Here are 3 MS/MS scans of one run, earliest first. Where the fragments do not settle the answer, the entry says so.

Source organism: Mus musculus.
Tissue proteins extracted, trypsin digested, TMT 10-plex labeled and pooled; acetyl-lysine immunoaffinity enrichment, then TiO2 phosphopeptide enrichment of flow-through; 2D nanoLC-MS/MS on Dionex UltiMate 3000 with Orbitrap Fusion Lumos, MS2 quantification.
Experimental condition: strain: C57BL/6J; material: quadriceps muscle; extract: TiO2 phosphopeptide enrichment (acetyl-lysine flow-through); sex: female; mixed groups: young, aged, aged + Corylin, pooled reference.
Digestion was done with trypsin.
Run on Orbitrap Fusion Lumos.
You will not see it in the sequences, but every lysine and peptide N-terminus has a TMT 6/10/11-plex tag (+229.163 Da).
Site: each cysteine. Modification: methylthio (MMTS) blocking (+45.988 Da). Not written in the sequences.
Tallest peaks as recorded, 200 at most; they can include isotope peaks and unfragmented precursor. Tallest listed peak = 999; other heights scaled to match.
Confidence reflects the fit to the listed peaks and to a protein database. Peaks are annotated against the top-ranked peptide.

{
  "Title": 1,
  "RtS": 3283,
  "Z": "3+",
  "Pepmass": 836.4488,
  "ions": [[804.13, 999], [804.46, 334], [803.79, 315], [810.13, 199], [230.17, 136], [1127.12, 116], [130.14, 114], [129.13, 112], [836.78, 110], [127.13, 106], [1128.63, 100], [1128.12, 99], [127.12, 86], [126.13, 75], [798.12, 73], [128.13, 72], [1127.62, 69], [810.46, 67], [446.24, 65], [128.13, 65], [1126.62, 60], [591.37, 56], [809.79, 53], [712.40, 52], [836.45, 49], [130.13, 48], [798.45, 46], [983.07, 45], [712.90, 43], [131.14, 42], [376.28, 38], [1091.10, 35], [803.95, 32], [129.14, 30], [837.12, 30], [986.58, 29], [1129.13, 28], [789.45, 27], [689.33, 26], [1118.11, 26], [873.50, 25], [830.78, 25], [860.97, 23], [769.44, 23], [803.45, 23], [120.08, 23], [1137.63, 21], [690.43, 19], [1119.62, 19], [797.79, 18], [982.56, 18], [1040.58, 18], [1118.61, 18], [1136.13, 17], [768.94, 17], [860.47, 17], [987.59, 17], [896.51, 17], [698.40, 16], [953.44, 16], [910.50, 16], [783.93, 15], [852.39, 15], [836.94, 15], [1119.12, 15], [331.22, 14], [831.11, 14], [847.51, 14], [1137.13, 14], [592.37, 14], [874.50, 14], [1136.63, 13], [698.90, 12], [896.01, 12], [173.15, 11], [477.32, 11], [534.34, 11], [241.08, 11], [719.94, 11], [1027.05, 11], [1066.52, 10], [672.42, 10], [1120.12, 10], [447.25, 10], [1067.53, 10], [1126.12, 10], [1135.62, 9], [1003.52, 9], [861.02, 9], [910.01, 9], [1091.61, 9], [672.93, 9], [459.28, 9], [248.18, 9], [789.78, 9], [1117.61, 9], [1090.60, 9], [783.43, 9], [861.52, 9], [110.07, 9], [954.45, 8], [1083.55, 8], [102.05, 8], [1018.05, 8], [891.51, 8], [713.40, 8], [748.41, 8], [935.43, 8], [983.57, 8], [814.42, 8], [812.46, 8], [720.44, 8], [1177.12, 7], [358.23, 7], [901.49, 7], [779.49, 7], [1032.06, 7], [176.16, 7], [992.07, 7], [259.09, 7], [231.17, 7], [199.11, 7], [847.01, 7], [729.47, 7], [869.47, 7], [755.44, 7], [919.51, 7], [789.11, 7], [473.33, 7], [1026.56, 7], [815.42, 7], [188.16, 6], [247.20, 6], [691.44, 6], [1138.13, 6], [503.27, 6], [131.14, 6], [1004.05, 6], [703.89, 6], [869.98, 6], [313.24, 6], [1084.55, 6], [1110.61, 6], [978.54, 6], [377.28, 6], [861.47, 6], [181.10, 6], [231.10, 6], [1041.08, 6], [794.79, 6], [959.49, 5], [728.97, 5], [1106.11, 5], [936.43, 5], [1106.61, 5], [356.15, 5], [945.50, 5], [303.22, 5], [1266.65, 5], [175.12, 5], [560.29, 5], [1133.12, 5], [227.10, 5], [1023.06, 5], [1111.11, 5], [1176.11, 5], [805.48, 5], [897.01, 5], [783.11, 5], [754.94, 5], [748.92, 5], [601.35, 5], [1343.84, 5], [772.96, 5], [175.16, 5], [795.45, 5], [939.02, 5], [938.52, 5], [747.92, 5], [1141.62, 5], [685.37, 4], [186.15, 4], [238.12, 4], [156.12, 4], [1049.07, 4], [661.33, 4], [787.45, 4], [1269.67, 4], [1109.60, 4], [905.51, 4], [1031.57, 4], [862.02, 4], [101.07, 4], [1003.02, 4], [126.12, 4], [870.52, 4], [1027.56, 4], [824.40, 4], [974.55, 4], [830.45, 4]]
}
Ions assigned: 376.28 y1; 477.32 y2; 534.34 y3; 591.37 y4; 690.43 y5; 891.51 y7; 910.01 y12²⁺; 331.22 b1; 446.24 b2; 503.27 b3; 560.29 b4; 689.33 b5; 672.42 y5-H2O; 787.45 y6-NH3; 873.50 y7-H2O; 986.58 y8-H2O; 1343.84 y9-H2O; 728.97 y10-H2O²⁺; 779.49 y11-H2O²⁺; 901.49 y12-NH3²⁺; 303.22 a1; 661.33 a5; 803.79 p-H3PO4³⁺; 830.45 p-H2O³⁺; 830.78 p-NH3³⁺; 836.45 p³⁺; 815.42 int. Y(ph)TLK; 230.17 whole tag; 126.12 reporter ion; 126.13 reporter ion; 127.12 reporter ion; 127.13 reporter ion; 128.13 reporter ion; 128.13 reporter ion; 129.13 reporter ion; 129.14 reporter ion; 130.13 reporter ion; 130.14 reporter ion; 131.14 reporter ion; 131.14 reporter ion; 231.17 whole tag+i; 377.28 y1+i; 447.25 b2+i; 592.37 y4+i; 691.44 y5+i; 729.47 y10-H2O²⁺+i; 831.11 p-NH3³⁺+i; 836.78 p³⁺+i; 837.12 p³⁺+2i; 874.50 y7-H2O+i; 910.50 y12²⁺+i; 987.59 y8-H2O+i
Call: TDGGQ(deam)Y(ph)TLKLSNVGGTK (confidence 45%); or TDGGQYTLKLS(ph)NVGGTK at M+1 (confidence 40%); or something else (confidence 15%)

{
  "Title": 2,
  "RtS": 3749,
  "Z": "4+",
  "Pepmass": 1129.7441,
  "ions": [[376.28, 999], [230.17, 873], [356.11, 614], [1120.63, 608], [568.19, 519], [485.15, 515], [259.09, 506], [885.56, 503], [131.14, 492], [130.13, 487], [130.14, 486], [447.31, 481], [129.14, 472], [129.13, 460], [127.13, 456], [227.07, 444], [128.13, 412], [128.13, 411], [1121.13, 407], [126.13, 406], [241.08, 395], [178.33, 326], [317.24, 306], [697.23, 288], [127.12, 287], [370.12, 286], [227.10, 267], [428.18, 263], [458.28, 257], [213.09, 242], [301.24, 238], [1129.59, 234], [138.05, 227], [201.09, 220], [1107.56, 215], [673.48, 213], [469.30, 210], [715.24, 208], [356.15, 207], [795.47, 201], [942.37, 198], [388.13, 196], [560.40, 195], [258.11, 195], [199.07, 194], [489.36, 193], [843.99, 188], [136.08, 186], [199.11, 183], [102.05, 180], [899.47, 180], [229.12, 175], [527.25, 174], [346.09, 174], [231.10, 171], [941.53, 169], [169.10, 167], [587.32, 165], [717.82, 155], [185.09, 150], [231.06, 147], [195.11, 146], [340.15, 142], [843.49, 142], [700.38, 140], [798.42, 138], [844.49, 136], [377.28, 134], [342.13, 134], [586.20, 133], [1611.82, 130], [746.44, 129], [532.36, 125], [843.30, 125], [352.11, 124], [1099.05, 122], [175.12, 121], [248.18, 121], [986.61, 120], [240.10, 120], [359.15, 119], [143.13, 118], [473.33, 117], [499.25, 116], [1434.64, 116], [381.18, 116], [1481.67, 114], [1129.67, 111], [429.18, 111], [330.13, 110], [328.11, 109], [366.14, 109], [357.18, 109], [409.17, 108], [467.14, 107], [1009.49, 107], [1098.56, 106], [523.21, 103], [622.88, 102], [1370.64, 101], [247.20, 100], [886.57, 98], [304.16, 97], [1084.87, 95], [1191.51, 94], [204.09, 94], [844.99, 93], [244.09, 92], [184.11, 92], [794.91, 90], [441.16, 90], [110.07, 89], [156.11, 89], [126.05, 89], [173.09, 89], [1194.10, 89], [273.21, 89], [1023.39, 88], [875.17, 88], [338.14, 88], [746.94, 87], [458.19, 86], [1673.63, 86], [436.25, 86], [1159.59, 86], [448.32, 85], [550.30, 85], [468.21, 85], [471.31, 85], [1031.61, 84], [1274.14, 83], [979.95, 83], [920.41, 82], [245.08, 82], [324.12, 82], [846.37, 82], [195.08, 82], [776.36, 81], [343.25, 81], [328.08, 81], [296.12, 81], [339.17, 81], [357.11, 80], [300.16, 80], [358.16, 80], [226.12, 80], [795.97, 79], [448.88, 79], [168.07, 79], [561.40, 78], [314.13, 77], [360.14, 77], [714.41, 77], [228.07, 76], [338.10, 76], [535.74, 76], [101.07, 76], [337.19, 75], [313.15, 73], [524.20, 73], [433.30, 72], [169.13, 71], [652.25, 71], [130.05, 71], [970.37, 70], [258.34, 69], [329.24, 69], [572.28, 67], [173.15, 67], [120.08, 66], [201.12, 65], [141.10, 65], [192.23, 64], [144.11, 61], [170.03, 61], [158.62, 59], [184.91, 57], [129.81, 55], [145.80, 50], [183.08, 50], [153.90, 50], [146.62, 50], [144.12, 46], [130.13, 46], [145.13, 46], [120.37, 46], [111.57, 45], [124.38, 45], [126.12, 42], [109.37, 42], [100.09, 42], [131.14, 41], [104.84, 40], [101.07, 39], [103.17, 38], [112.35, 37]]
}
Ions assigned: 376.28 y1; 447.31 y2; 560.40 y3; 673.48 y4; 885.56 y6; 986.61 y7; 343.25 b1; 458.28 b2; 587.32 b3; 798.42 b5; 899.47 b6; 102.05 immonium E; 110.07 immonium H; 136.08 immonium Y; 230.17 whole tag; 126.12 reporter ion; 126.13 reporter ion; 127.12 reporter ion; 127.13 reporter ion; 128.13 reporter ion; 128.13 reporter ion; 129.13 reporter ion; 129.14 reporter ion; 130.13 reporter ion; 130.13 reporter ion; 130.14 reporter ion; 131.14 reporter ion; 131.14 reporter ion; 377.28 y1+i; 448.32 y2+i; 561.40 y3+i; 886.57 y6+i
Call: IDEPNTPY(ph)HNMIGDDEDAY(ph)SDSEGNEVMTPDILAK at M+2 (confidence 60%); or IDEPNTPY(ph)HNMIGDDEDAYS(ph)DSEGNEVMTPDILAK at M+2 (confidence 10%); or IDEPNTPY(ph)HNMIGDDEDAYSDS(ph)EGNEVMTPDILAK at M+2 (confidence 10%); or something else (confidence 20%)
Same sequence; the site is what is uncertain.

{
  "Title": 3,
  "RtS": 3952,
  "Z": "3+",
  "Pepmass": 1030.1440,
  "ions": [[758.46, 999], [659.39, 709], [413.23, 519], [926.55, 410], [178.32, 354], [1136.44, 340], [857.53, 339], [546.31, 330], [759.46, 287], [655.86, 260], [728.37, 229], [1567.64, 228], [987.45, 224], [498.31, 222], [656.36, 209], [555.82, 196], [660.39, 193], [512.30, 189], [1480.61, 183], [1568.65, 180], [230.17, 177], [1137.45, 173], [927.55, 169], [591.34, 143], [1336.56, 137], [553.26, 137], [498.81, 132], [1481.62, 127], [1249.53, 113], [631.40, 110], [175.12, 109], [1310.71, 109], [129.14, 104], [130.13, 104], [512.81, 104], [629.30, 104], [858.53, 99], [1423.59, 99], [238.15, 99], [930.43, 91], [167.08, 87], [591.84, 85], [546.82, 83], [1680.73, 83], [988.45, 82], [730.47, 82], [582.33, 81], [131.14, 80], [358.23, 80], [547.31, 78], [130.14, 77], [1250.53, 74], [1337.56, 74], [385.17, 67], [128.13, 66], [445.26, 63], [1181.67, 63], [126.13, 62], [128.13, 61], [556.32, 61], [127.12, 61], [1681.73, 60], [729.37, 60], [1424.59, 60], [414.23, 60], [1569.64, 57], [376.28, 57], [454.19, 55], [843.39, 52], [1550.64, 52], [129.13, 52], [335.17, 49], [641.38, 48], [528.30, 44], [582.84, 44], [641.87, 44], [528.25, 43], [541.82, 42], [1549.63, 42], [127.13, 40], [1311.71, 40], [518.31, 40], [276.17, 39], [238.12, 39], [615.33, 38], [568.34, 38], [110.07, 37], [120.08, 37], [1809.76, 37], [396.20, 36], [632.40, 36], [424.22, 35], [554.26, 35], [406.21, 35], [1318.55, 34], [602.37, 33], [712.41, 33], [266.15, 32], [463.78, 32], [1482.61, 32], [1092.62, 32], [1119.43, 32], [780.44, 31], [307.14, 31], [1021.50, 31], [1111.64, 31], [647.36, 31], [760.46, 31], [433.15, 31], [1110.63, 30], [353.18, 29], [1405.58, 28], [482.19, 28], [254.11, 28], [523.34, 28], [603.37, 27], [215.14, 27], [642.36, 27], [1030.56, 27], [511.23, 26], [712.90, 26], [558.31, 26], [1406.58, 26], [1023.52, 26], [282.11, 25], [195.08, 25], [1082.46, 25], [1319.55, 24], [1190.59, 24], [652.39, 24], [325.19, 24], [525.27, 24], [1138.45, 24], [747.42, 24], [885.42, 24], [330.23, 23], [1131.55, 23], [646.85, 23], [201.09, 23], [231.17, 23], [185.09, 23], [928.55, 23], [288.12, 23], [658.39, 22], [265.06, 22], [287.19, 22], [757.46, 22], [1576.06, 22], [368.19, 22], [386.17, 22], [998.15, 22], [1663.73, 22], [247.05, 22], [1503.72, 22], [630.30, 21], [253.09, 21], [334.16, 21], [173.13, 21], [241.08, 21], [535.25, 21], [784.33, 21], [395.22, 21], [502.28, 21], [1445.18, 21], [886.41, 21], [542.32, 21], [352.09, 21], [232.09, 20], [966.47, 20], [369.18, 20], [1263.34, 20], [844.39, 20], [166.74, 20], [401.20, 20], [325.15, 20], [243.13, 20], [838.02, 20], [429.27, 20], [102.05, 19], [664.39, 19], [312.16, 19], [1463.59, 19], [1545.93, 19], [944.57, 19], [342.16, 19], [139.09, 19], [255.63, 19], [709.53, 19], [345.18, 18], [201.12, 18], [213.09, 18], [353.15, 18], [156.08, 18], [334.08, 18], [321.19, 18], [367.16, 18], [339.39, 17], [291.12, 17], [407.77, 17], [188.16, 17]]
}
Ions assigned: 175.12 y1; 276.17 y2; 413.23 y3; 528.25 y4; 629.30 y5; 728.37 y6; 843.39 y7; 930.43 y8; 987.45 y9; 1136.44 y10; 1249.53 y11; 1336.56 y12; 1423.59 y13; 1480.61 y14; 1567.64 y15; 784.33 y15²⁺; 1680.73 y16; 287.19 b1; 358.23 b2; 445.26 b3; 546.31 b4; 659.39 b5; 758.46 b6; 857.53 b7; 944.57 b8; 395.22 y3-H2O; 396.20 y3-NH3; 511.23 y4-NH3; 255.63 y4-H2O²⁺; 1119.43 y10-NH3; 1318.55 y12-H2O; 1405.58 y13-H2O; 1463.59 y14-NH3; 1549.63 y15-H2O; 528.30 b4-H2O; 641.38 b5-H2O; 926.55 b8-H2O; 1110.63 b10-H3PO4; 1190.59 b10-H2O; 1181.67 b11-H3PO4; 330.23 a2; 518.31 a4; 631.40 a5; 730.47 a6; 167.08 int. SP-H2O; 173.13 int. LS-CO; 185.09 int. SP; 201.12 int. LS; 215.14 int. TL; 232.09 int. SGS; 247.05 int. PS(ph)-H2O; 253.09 int. DH; 265.06 int. PS(ph); 334.08 int. SPS(ph)-H2O; 345.18 int. LSGS; 352.09 int. SPS(ph); 110.07 immonium H; 230.17 whole tag; 126.13 reporter ion; 127.12 reporter ion; 127.13 reporter ion; 128.13 reporter ion; 128.13 reporter ion; 129.13 reporter ion; 129.14 reporter ion; 130.13 reporter ion; 130.14 reporter ion; 131.14 reporter ion; 231.17 whole tag+i; 414.23 y3+i; 547.31 b4+i; 630.30 y5+i; 632.40 a5+i; 660.39 b5+i; 729.37 y6+i; 759.46 b6+i; 760.46 b6+2i; 844.39 y7+i; 858.53 b7+i; 927.55 b8-H2O+i; 928.55 b8-H2O+2i; 988.45 y9+i; 1111.64 b10-H3PO4+i; 1137.45 y10+i; 1138.45 y10+2i; 1250.53 y11+i; 1319.55 y12-H2O+i; 1337.56 y12+i; 1406.58 y13-H2O+i; 1424.59 y13+i; 1481.62 y14+i; 1482.61 y14+2i; 1550.64 y15-H2O+i; 1568.65 y15+i; 1569.64 y15+2i; 1681.73 y16+i
Call: GASTLVVSPS(ph)AQLSGSSLCGSN(deam)VTDHTR at M+1 (confidence 90%)
Bond coverage: 24 of 27 | Order not fixed by the main ion series: P9-Q12